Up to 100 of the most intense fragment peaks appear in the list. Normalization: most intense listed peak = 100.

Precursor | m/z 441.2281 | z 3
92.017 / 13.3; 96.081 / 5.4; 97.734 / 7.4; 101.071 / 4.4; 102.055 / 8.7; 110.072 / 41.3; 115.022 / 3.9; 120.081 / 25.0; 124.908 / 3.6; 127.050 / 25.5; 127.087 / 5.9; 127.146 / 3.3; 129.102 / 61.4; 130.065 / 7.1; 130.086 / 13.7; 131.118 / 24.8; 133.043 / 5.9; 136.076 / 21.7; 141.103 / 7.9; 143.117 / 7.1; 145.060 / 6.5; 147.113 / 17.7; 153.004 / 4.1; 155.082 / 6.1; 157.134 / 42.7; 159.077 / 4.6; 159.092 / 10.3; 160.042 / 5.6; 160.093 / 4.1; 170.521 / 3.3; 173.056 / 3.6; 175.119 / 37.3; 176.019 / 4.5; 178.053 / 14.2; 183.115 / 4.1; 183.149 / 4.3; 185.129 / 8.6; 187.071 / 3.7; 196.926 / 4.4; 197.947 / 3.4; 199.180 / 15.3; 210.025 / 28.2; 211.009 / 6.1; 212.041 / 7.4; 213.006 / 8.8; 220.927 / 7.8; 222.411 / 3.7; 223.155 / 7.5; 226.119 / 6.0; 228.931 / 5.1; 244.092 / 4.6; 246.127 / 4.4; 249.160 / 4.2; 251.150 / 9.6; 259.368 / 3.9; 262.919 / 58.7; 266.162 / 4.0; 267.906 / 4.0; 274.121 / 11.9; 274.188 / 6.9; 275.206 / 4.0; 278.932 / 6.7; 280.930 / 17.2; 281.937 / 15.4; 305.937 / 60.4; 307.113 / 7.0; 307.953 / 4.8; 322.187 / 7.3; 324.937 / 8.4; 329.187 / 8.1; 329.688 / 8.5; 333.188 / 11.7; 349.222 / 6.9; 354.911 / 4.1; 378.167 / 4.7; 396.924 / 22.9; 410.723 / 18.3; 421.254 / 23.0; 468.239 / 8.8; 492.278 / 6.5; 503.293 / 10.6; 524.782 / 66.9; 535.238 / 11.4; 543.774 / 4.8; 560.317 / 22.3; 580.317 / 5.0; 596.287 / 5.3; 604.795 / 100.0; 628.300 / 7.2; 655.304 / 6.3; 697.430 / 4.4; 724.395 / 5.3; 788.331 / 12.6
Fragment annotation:
* 101.071 = imm(Q)
* 120.081 = imm(F)
* 133.043 = imm(C(cam))
* 175.119 = y1+
* 246.127 = a2+
* 274.121 = b2+
* 274.188 = y2+
* 410.723 = y6++
* 421.254 = y3+
* 468.239 = y7++
* 524.782 = y8++
* 596.287 = y9-NH3++
* 604.795 = y9++
Possible sequences: {"LC[Carbamidomethyl]LDRQDFVR": "firm, 99%"}
PTMs: carbamidomethylation on C2
Chemical formula: C56H92N18O17S
Theoretical neutral mass: 1320.6609 Da
Precursor mass error: +1.2 ppm
Explained intensity: 26%
Cleavages seen: 7 of 9
Order not shown by the fragments: R5-D7

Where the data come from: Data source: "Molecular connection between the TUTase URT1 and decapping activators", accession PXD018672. Species sampled: Arabidopsis thaliana. Protease for the digest: trypsin.